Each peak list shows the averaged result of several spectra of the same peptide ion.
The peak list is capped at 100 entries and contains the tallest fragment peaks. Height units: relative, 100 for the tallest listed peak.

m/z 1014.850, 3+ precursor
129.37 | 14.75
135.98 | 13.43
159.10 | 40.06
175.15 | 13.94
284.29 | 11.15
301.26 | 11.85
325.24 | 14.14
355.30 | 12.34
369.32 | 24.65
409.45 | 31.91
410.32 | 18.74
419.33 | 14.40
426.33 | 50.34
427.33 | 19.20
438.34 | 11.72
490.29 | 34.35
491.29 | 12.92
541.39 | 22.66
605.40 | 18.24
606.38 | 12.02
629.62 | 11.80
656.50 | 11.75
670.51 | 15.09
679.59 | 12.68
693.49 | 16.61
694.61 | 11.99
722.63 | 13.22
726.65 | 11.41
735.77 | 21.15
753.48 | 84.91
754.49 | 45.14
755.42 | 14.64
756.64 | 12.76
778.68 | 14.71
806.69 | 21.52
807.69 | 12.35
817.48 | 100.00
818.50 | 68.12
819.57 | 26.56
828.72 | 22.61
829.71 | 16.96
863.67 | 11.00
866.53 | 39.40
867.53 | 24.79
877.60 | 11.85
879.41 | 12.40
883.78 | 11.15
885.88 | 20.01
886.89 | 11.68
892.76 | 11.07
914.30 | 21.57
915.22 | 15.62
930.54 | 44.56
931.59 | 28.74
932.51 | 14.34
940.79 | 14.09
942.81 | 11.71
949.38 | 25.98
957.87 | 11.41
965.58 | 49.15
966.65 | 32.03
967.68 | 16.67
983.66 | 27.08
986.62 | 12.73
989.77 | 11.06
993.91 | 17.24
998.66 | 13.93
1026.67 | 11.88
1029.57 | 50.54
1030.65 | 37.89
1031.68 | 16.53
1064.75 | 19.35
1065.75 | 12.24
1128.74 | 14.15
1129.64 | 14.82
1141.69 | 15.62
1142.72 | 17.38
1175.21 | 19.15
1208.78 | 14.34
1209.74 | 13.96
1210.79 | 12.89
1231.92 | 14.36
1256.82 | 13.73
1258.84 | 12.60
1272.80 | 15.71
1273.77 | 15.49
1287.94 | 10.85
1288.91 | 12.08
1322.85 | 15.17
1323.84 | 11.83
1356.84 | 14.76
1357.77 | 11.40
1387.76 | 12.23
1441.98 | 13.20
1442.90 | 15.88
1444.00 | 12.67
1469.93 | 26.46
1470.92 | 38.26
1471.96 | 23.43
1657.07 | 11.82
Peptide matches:
* LVRPGGLIGYDN(deam)TLWNGSVVLPDDAPM(ox)R (likely)
* LVRPGGLIGYDNTLWN(deam)GSVVLPDDAPM(ox)R (unlikely)
Protein's organism: Zea mays
Ion assignments for the first candidate: y1 (175.15) | y3 (419.33) | y4 (490.29) | y5 (605.40) | y7 (817.48) | y7²⁺ (409.45) | y8 (930.54) | y9 (1029.57) | y10 (1128.74) | y12 (1272.80) | b3 (369.32) | b7 (693.49) | b8 (806.69) | b9 (863.67) | b10 (1026.67) | b11 (1141.69) | b12 (1256.82) | b13²⁺ (679.59) | b14 (1470.92) | b15 (1657.07) | a10 or b19-H2O²⁺ (998.66) | imm W (159.10) | y4 isotope (491.29) | b8 isotope (807.69) | y7 isotope (818.50) | y8 isotope (931.59) | y9 isotope (1030.65) | y12 isotope (1273.77) | b14 isotope (1471.96)

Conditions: Sample organism: Zea mays. Fragmented using HCD. Fragment m/z values are accurate only to about 0.5.